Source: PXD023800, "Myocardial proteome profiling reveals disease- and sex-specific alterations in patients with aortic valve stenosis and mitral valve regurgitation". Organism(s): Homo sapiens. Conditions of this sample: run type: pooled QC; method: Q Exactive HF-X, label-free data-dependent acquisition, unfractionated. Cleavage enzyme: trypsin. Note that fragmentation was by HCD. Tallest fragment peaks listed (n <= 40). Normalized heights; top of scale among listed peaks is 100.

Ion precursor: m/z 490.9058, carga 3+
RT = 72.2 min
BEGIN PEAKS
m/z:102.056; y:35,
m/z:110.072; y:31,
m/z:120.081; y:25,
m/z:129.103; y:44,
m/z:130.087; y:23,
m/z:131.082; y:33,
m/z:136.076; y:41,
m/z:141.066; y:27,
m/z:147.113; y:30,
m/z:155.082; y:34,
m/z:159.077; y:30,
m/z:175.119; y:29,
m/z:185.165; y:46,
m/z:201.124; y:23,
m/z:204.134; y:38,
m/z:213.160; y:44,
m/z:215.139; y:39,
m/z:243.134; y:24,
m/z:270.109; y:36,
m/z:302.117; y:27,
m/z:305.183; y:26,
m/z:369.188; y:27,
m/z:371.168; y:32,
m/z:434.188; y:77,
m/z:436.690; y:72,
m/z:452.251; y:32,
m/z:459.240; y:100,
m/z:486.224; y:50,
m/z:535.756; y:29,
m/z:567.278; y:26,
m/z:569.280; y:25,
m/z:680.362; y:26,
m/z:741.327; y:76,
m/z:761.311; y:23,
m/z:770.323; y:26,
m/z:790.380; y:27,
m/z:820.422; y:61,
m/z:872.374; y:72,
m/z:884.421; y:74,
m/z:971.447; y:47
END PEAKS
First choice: ASELVVMGDHDAAR [99%]
Elemental formula: C60H99N19O22S; Intensity explained: 54%; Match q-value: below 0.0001; Source protein: Myomesin-3 (MYOM3, Q5VTT5); Location: 461-474; Taxon: Homo sapiens
Identified fragments:
BEGIN PEAKS
m/z:102.056; y:35; assignment:E immonium,
m/z:110.072; y:31; assignment:H immonium,
m/z:120.081; y:25; assignment:none,
m/z:129.103; y:44; assignment:none,
m/z:130.087; y:23; assignment:none,
m/z:131.082; y:33; assignment:a2,
m/z:136.076; y:41; assignment:none,
m/z:141.066; y:27; assignment:b2-H2O,
m/z:147.113; y:30; assignment:none,
m/z:155.082; y:34; assignment:none,
m/z:159.077; y:30; assignment:b2,
m/z:175.119; y:29; assignment:y1,
m/z:185.165; y:46; assignment:internal-LV-CO,
m/z:201.124; y:23; assignment:none,
m/z:204.134; y:38; assignment:none,
m/z:213.160; y:44; assignment:internal-LV,
m/z:215.139; y:39; assignment:internal-EL-CO,
m/z:243.134; y:24; assignment:internal-EL,
m/z:270.109; y:36; assignment:b3-H2O,
m/z:302.117; y:27; assignment:none,
m/z:305.183; y:26; assignment:none,
m/z:369.188; y:27; assignment:none,
m/z:371.168; y:32; assignment:y7²⁺,
m/z:434.188; y:77; assignment:none,
m/z:436.690; y:72; assignment:y8²⁺,
m/z:452.251; y:32; assignment:none,
m/z:459.240; y:100; assignment:none,
m/z:486.224; y:50; assignment:y9²⁺,
m/z:535.756; y:29; assignment:y10²⁺,
m/z:567.278; y:26; assignment:none,
m/z:569.280; y:25; assignment:y5,
m/z:680.362; y:26; assignment:none,
m/z:741.327; y:76; assignment:y7,
m/z:761.311; y:23; assignment:none,
m/z:770.323; y:26; assignment:none,
m/z:790.380; y:27; assignment:none,
m/z:820.422; y:61; assignment:none,
m/z:872.374; y:72; assignment:y8,
m/z:884.421; y:74; assignment:b9-H2O,
m/z:971.447; y:47; assignment:y9
END PEAKS